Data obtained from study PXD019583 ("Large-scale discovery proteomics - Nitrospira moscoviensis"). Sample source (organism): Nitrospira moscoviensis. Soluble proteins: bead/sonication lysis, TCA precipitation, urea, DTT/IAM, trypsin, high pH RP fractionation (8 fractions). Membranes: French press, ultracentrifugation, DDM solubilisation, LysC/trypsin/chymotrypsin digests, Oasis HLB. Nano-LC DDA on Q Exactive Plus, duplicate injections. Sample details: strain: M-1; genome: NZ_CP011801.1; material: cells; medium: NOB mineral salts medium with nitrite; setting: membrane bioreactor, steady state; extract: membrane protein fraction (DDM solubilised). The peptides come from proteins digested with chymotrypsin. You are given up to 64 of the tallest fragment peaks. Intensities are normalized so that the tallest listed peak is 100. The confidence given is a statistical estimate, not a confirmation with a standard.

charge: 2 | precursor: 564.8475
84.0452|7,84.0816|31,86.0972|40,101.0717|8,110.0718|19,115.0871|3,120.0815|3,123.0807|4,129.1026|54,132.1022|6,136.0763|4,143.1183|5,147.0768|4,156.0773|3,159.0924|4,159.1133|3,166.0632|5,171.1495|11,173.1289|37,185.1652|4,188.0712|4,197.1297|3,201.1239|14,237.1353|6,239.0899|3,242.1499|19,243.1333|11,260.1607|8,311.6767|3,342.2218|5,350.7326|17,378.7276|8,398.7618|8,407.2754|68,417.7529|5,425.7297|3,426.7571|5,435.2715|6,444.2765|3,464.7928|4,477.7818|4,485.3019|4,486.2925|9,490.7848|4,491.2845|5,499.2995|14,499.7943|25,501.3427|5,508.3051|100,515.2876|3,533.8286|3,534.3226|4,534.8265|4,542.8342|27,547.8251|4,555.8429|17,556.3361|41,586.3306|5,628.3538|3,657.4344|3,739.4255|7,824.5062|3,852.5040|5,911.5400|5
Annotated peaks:
y1 +L 132.1022
y2 +Q 260.1607
y4 +KI 501.3427
y6^2 +RR 407.2754
y7^2 +D 464.7928
b2 +TV 201.1239
b5 +DRR 628.3538
b6^2 +K 378.7276
b7^2 +I 435.2715
b8^2 +Q 499.2995
y2-H2O 242.1499
y2-NH3 243.1333
y6-NH3^2 398.7618
y7-NH3 911.5400
b6-NH3 739.4255
b7-NH3 852.5040
b7-NH3^2 426.7571
b8-NH3^2 490.7848
a2 173.1289
precursor-H2O^2 555.8429
precursor-NH3^2 556.3361
imm(Q-NH3) 84.0452
imm(K-NH3) 84.0816
imm(L/I) 86.0972
imm(Q) 101.0717
b8-NH3^2 iso1 491.2845
Best match: TVDRRKIQL
Confidence in the match: near certain, 99%
Modified residues: none
Elemental formula: C48H89N17O14
Mass error: +2.6 ppm
Bonds covered: 6 of 8
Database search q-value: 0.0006
Protein match: Large ribosomal subunit protein bL9 (rplI, A0A0K2G6G8)
Protein positions: 108-116
Species: Nitrospira moscoviensis
Observed mass: 1127.680 Da
Stretches of unproven order: T1-V2